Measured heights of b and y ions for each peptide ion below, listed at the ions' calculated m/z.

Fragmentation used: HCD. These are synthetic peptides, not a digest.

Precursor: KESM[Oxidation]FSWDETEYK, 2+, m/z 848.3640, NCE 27
> 147.113 38 y1
> 258.145 16 b2
> 310.176 100 y2
> 345.177 6 b3
> 439.219 12 y3
> 492.212 6 b4
> 540.266 25 y4
> 629.258 6 b10++
> 639.281 12 b5
> 669.309 38 y5
> 726.313 6 b6
> 775.311 6 b12++
> 784.336 25 y6
> 912.392 16 b7
> 970.415 25 y7
> 1027.419 31 b8
> 1057.447 41 y8
> 1156.462 19 b9
> 1204.516 28 y9
> 1257.509 9 b10
> 1351.551 6 y10
> 1386.552 53 b11
> 1438.583 44 y11
> 1549.615 22 b12
> 1567.626 28 y12

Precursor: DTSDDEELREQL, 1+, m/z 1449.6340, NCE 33
> 389.203 4 y3
> 419.141 5 b4
> 545.304 15 y4
> 658.388 65 y5
> 663.210 6 b6
> 787.431 22 y6
> 792.253 14 b7
> 905.337 4 b8
> 916.473 100 y7
> 1031.500 75 y8
> 1061.438 14 b9
> 1190.481 9 b10
> 1318.539 7 b11
> 1334.607 70 y11

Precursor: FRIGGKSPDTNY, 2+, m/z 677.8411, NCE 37
> 182.081 22 y1
> 296.124 46 y2
> 304.177 41 b2
> 330.203 2 b6++
> 373.719 23 b7++
> 397.172 5 y3
> 417.261 8 b3
> 422.245 13 b8++
> 474.282 11 b4
> 479.759 34 b9++
> 530.283 15 b10++
> 531.304 32 b5
> 587.304 15 b11++
> 609.251 13 y5
> 659.399 100 b6
> 696.284 2 y6
> 746.431 56 b7
> 958.510 75 b9
> 1051.505 3 y10
> 1059.558 10 b10
> 1173.601 5 b11

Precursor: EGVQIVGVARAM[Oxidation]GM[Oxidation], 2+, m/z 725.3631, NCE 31
> 166.053 2 y1
> 187.071 12 b2
> 223.075 9 y2
> 286.140 16 b3
> 412.691 3 y8++
> 414.198 41 b4
> 527.282 24 b5
> 597.248 8 y5
> 626.351 7 b6
> 668.285 24 y6
> 767.354 12 y7
> 824.375 100 y8
> 923.444 75 y9
> 1009.579 3 b10
> 1036.528 27 y10
> 1164.586 6 y11

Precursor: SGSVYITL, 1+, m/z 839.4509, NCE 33
> 232.093 63 b3
> 233.150 54 y2
> 331.161 73 b4
> 494.225 100 b5
> 607.309 21 b6
> 708.356 18 b7

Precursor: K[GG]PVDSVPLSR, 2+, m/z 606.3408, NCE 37
> 175.119 14 y1
> 262.151 4 y2
> 340.198 9 b2
> 375.235 3 y3
> 439.266 17 b3
> 472.288 42 y4
> 485.272 8 y9++
> 554.293 5 b4
> 571.356 7 y5
> 658.388 55 y6
> 740.394 3 b6
> 773.415 69 y7
> 872.484 47 y8
> 969.536 100 y9

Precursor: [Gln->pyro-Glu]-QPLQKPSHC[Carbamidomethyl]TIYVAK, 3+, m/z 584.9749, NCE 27
> 147.113 48 y1
> 209.092 25 b2
> 218.150 32 y2
> 427.726 14 y7++
> 450.235 48 b4
> 496.255 15 y8++
> 530.256 12 b9++
> 539.771 13 y9++
> 588.298 100 y10++
> 637.322 18 b11++
> 652.345 84 y11++
> 694.413 15 y6
> 718.853 29 b12++
> 772.916 27 y13++
> 803.906 11 b14++
> 854.444 45 y7
> 899.473 14 b8

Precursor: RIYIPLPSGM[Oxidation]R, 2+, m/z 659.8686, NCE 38
> 175.119 79 y1
> 270.192 11 b2
> 322.200 9 b5++
> 433.256 20 b3
> 546.340 71 b4
> 643.393 8 b5
> 756.477 100 b6
> 773.397 12 y7
> 940.561 12 b8
> 997.583 17 b9